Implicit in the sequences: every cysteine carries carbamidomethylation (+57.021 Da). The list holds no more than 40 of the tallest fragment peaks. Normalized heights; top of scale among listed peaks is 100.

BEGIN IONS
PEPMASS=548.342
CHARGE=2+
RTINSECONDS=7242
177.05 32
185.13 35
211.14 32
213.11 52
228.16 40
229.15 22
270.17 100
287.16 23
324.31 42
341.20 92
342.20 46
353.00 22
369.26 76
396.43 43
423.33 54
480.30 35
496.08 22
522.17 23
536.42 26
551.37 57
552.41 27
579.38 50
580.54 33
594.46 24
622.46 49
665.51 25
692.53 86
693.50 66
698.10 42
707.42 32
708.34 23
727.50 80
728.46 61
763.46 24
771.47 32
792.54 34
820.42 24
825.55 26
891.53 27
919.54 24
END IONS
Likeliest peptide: VLGVPIIVQAS - firm, 99%
Modifications: none
Molecular formula: C51H90N12O14
Theoretical neutral mass: 1094.6699 Da
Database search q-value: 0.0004
Termini: one end was not made by the enzyme
Peak annotations: 177.05 [y2]; 185.13 [a2]; 213.11 [b2]; 270.17 [b3]; 287.16 [y3-H2O]; 369.26 [b4]; 579.38 [b6]; 692.53 [b7]; 727.50 [y7]; 919.54 [b9]

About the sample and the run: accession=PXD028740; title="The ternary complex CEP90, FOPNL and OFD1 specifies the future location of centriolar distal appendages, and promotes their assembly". Sample species: Homo sapiens. BioID proximity labelling with FOPNL as bait was used to find proteins near the centrosomal pool of FOPNL in human cells. Centrosome-nucleus complexes from Flp-In HEK293 cells expressing myc-BirA-FOPNL or myc-BirA alone were purified on streptavidin and analysed by label-free LC-MS/MS, with 2 and 3 replicates respectively. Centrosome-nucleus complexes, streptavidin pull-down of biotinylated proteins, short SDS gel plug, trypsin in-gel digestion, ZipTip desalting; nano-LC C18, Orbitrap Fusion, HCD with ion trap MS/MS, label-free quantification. Conditions of this sample: strain: HEK293 Flp-In T-REx; material: centrosome-nucleus complexes; extract: streptavidin pull-down (BioID). Digested with trypsin. Instrument used: Orbitrap Fusion. Fragmentation used: CID. Expect fragment mass errors of up to 0.5 m/z.